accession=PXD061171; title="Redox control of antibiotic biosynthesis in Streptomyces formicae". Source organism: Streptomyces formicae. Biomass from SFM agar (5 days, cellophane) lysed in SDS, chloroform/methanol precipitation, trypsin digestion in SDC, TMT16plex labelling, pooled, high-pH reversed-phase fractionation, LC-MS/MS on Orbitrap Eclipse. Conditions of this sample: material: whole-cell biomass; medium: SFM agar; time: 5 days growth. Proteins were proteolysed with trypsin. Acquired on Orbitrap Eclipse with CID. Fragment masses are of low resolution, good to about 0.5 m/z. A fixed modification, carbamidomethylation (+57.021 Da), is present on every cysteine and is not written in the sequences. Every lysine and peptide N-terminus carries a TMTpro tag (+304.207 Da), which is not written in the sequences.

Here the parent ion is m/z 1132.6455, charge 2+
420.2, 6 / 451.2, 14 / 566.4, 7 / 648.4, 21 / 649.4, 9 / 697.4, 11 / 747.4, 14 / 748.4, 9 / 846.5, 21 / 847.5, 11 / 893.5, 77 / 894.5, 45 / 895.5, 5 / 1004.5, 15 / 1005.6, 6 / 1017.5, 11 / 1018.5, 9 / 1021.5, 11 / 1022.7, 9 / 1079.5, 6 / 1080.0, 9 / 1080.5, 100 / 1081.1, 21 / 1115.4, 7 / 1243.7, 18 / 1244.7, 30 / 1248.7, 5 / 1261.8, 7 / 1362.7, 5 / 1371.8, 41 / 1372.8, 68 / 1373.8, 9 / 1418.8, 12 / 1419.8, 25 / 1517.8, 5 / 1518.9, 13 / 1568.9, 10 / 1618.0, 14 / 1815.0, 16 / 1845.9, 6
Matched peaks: 451.2 (y1); 566.4 (y2); 697.4 (y3); 893.5 (y5); 1021.5 (y6); 1418.8 (y10); 1517.8 (y11); 420.2 (b1); 648.4 (b3); 747.4 (b4); 846.5 (b5); 1017.5 (b7); 1243.7 (b9); 1371.8 (b10); 1004.5 (y6-NH3); 649.4 (b3 M+1); 847.5 (b5 M+1); 894.5 (y5 M+1); 1005.6 (y6-NH3 M+1); 1018.5 (b7 M+1)
Possible identities:
  DIDVVGNLLQPVMDK (very high)
Modified residues: only the fixed ones; Theoretical neutral mass: 2263.2743 Da; Share of listed intensity explained: 49%; Bonds covered: 10 of 14; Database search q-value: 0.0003; Source protein: Iron(III) dicitrate transport system, periplasmic iron-binding protein FecB (KY5_3421, A0A291Q9R6); Species: Streptomyces formicae; Order not fixed by the main ion series: I2-D3, G6-N7, P11-V12